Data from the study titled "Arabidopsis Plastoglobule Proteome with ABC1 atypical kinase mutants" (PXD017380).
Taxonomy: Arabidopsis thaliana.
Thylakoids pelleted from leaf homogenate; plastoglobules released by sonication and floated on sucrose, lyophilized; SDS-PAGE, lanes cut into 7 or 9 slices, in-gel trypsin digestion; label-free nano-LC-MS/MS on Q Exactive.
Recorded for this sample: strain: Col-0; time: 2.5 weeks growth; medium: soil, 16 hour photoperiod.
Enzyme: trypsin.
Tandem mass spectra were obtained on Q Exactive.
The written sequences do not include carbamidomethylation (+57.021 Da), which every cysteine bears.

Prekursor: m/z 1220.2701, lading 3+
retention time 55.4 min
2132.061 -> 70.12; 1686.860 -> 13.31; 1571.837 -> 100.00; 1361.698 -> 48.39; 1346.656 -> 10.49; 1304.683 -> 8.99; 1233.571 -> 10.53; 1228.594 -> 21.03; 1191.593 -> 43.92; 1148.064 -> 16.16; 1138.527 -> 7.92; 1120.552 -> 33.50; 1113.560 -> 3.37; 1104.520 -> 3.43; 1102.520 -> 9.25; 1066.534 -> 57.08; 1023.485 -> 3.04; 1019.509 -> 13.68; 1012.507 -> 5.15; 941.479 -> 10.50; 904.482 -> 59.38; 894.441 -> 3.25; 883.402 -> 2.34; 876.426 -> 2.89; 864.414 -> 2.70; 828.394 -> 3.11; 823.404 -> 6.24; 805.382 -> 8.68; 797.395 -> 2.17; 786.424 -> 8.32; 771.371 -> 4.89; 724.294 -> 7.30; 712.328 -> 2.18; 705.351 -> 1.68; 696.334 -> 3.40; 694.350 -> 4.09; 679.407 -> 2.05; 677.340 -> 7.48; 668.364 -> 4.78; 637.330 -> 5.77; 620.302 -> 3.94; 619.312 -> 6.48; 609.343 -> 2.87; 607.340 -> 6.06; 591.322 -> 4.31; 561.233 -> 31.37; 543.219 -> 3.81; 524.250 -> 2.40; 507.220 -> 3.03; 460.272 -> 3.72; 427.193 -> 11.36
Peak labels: 460.272 = y(4) | 607.340 = y(5) +F | 904.482 = y(8) +PEA | 1019.509 = y(9) +D | 1120.552 = y(10) +T | 1191.593 = y(11) +A | 1304.683 = y(12) +L | 1361.698 = y(13) +G | 1571.837 = y(15) +PL | 786.424 = y(15)^2 | 1686.860 = y(16) +D | 2132.061 = y(21) | 1066.534 = y(21)^2 | 1148.064 = y(22)^2 +Y | 427.193 = b(5) | 524.250 = b(6) +P | 637.330 = b(7) +L | 694.350 = b(8) +G | 823.404 = b(9) +E | 894.441 = b(10) +A | 1023.485 = b(11) +E | 507.220 = b(6)-17 | 619.312 = b(7)-18 | 620.302 = b(7)-17 | 805.382 = b(9)-18 | 876.426 = b(10)-18 | 1233.571 = b(13)-18 | 1346.656 = b(14)-18 | 561.233 = int(PGGSFD)
Leading candidate: [+27.9949]-VAGNGPLGEAEDLLYPGGSFDPLGLATDPEAFAELK
How sure: about even, 40%